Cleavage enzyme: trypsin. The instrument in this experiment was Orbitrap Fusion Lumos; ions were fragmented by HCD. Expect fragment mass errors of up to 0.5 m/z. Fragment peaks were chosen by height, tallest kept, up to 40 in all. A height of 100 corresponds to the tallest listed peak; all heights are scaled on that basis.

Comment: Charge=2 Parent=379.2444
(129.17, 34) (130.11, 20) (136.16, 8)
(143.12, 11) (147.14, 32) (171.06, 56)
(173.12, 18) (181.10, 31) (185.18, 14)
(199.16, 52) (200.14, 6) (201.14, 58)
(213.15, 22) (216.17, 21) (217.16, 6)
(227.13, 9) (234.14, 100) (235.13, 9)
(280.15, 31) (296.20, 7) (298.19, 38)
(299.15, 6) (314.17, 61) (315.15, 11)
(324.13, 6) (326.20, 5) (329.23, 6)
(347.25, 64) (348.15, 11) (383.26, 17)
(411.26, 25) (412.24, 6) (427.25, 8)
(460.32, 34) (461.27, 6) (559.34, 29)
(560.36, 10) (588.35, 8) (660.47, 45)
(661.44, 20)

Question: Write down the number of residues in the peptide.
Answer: It contains 7 residues.

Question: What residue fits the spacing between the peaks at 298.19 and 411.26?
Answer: Observed difference: 113.07. Matching residue: leucine or isoleucine (L/I). Residue mass: 113.08.

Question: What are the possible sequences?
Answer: PTVIISK
Reliability: secure

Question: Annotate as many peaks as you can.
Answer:
  129.17 y1-H2O
  147.14 y1
  171.06 a2
  181.10 b2-H2O
  199.16 b2
  216.17 y2-H2O
  234.14 y2
  280.15 b3-H2O or y5(2+)
  298.19 b3
  329.23 y3-H2O
  347.25 y3
  383.26 a4
  411.26 b4
  412.24 b4+i
  460.32 y4
  461.27 y4+i
  559.34 y5
  560.36 y5+i
  660.47 y6
  661.44 y6+i

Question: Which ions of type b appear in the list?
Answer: b2, b3 and b4.

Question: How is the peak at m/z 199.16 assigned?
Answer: Assignment for m/z 199.16: b2, i.e. the first 2 residues (PT), charge 1+.

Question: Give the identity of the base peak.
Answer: You are looking at y2 at m/z 234.14, which corresponds to the last 2 residues (SK), charge 1+.

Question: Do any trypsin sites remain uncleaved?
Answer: Zero.